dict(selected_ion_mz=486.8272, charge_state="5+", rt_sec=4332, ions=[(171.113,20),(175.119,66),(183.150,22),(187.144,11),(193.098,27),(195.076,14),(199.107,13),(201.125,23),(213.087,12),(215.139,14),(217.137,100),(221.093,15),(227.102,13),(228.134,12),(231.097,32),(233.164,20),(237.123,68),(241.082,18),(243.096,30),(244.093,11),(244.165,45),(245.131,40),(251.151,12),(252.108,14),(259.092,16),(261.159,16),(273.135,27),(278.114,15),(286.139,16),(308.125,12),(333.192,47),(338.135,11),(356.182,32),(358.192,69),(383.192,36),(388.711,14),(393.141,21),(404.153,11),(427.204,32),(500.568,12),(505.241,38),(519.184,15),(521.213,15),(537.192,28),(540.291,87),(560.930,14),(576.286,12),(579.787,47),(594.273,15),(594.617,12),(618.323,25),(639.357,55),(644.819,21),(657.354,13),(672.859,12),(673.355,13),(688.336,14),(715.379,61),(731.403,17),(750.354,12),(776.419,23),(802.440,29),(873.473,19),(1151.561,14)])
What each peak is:
175.119 → y(1)
427.204 → y(3)
540.291 → y(4)
639.357 → y(5)
776.419 → y(6)
388.711 → y(6)^2
1151.561 → y(9)
576.286 → y(9)^2
644.819 → y(10)^2
594.273 → y(14)^3
308.125 → b(3)
537.192 → b(6)
750.354 → y(12)-NH3^2
404.153 → b(5)-H2O
519.184 → b(6)-H2O
278.114 → internal GYG
286.139 → internal GDI
393.141 → internal YGGD
Putative IDs:
- SGYGGDITYNNHNNFHVLHDR: 0.99
Modifications: none; Molecular formula: C105H148N34O34; Monoisotopic mass: 2429.0897 Da; Matched intensity: 28%; Bonds covered: 10 of 20; Source protein: DUF1525 domain-containing protein (d1054.10, Q18943); Location: 18-38; Observed mass: 2429.100 Da; Order not fixed by the main ion series: S1-Y3, G4-D6, T8-N11, N13-F15, H19-D20

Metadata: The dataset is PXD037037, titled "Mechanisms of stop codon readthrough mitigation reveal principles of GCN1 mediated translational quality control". Species listed for the study: Caenorhabditis elegans and Homo sapiens. Cleaved with trypsin. The peptide ions were fragmented by HCD; the mass spectrometer was Q Exactive HF.